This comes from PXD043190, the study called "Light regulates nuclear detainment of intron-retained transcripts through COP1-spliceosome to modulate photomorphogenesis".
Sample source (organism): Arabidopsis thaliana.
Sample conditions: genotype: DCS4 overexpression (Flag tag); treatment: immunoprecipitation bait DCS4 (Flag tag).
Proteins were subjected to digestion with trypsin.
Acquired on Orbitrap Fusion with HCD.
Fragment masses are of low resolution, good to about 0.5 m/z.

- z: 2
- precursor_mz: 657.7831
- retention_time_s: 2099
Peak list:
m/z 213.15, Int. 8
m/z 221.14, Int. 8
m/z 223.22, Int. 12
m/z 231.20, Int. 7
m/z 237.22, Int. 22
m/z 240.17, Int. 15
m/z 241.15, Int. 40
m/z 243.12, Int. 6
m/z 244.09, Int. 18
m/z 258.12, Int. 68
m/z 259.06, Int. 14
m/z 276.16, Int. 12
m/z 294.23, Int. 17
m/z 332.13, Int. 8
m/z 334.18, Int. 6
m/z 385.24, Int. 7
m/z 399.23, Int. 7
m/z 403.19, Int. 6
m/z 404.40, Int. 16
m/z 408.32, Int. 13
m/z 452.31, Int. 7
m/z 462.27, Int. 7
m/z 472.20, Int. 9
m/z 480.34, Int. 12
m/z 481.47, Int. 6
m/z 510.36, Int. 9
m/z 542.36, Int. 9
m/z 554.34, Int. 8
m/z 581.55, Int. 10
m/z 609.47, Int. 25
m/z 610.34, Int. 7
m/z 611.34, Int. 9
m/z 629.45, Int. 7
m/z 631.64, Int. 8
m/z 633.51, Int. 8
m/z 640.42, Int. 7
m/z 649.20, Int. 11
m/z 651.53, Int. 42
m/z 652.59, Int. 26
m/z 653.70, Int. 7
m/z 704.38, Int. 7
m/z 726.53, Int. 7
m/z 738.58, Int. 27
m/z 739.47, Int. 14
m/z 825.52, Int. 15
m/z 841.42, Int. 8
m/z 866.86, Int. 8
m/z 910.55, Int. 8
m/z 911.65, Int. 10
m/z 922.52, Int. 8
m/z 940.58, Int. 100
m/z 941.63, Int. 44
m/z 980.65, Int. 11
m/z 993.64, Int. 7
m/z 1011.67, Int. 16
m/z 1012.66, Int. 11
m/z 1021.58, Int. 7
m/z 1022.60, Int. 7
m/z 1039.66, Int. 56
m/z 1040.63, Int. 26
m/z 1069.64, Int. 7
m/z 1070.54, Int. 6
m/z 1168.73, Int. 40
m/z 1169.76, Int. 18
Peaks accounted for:
  237.22 b2
  294.23 b3
  480.34 b4
  609.47 b5
  825.52 b7
  940.58 b8
  1039.66 b9
  1168.73 b10
  462.27 b4-H2O
  922.52 b8-H2O
  452.31 a4
  276.16 y2 or b3-H2O
  649.20 precursor-H2O^2
  610.34 b5+i
  941.63 b8+i
  1040.63 b9+i
  1169.76 b10+i
Interpretation: VHGWETDDVEQ (confident, 99%)
Calculated mass: 1313.5524 Da | Intensity explained: 42% | Bond coverage: 8 of 10 | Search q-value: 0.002 | Precursor neutral mass: 1313.552 Da | Residues the ladder does not order: V1-H2, T6-D7